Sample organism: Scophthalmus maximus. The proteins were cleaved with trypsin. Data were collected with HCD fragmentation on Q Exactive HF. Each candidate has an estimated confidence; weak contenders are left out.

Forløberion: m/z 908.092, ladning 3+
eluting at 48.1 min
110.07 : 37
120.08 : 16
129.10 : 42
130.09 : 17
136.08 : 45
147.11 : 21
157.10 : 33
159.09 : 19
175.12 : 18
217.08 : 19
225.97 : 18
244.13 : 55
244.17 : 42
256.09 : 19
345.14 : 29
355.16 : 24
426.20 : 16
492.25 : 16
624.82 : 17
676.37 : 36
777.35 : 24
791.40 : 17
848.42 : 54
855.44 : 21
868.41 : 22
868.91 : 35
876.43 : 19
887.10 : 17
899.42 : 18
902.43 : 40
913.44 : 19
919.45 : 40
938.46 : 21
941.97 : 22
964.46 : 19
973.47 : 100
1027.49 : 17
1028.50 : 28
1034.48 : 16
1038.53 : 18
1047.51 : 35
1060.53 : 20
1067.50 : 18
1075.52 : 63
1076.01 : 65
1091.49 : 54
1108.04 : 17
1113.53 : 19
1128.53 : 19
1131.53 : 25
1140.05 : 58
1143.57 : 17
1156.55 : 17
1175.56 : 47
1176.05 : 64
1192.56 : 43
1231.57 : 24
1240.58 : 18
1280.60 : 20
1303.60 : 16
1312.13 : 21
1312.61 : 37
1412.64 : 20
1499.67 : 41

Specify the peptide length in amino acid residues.
A total of 27 residues.

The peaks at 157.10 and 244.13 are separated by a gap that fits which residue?
A residue mass of 87.03, that of serine (S), matches the observed gap of 87.03.

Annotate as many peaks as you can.
147.11 [y1 +K] | 244.17 [y2 +P] | 492.25 [y4 +TM[+15.9949]] | 676.37 [y6 +AL] | 791.40 [y7 +D] | 848.42 [y8 +G] | 919.45 [y9 +A] | 1034.48 [y10 +D] | 1192.56 [y12 +TG] | 1412.64 [y14 +GY] | 1499.67 [y15 +S] | 868.41 [y17++ +HV] | 973.47 [y19++ +PL] | 1075.52 [y21++ +GF] | 1140.05 [y22++ +E] | 1175.56 [y23++ +A] | 157.10 [b2 +VG] | 244.13 [b3 +S] | 777.35 [b8] | 130.09 [y1-NH3] | 964.46 [y19-H2O++] | 1108.04 [y22-CH4SO++] | 1131.53 [y22-NH3++] | 1231.57 [y24-NH3++] | 1303.60 [y26-NH3++] | 355.16 [b4-H2O] | 426.20 [b5-H2O] | 129.10 [a2] | 902.43 [p-NH3+++] | 217.08 [int. SE] | 345.14 [int. GSEA] | 110.07 [imm(H)] | 120.08 [imm(F)] | 136.08 [imm(Y)] | 868.91 [y17++ M+1]

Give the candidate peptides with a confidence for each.
VGSEAEGFPLHVSGYTGDAGDALTM[+15.9949]PK - 0.99

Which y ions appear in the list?
y1, y2, y4, y6, y7, y8, y9, y10, y12, y14, y15, y17, y19, y21, y22 and y23.

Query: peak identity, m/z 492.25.
mz=492.25; ion=y4; description=the last 4 residues (TMPK), charge 1+